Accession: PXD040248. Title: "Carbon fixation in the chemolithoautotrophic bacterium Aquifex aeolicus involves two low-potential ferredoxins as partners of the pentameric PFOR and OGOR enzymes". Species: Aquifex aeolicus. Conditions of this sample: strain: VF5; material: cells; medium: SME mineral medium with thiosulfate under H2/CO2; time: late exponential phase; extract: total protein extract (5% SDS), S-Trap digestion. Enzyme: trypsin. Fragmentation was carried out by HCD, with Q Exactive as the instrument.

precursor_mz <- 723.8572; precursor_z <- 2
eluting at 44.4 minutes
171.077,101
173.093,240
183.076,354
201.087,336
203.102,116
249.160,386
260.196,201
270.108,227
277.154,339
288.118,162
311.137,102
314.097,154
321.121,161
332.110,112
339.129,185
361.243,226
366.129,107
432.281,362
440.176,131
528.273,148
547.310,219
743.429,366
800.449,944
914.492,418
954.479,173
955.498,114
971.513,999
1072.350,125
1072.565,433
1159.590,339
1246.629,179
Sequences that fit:
1. EASSTGNGPVDATIK	0.99
PTMs: none; Chemical formula: C59H99N17O25; Calculated monoisotopic mass: 1445.6998 Da; Bond coverage: 11 of 14; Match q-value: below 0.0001; Observed mass: 1445.700 Da; Residues the ladder does not order: E1-A2, P9-V10, I14-K15
Annotation:
a2 173.093
b2-H2O 183.076
b2 201.087
y2 260.196
b3-H2O 270.108
b3 288.118
y3 361.243
y4 432.281
y11-NH3++ 528.273
y5 547.310
y7 743.429
y8 800.449
y9 914.492
y10-NH3 954.479
y10 971.513
y11 1072.565
y12 1159.590
y13 1246.629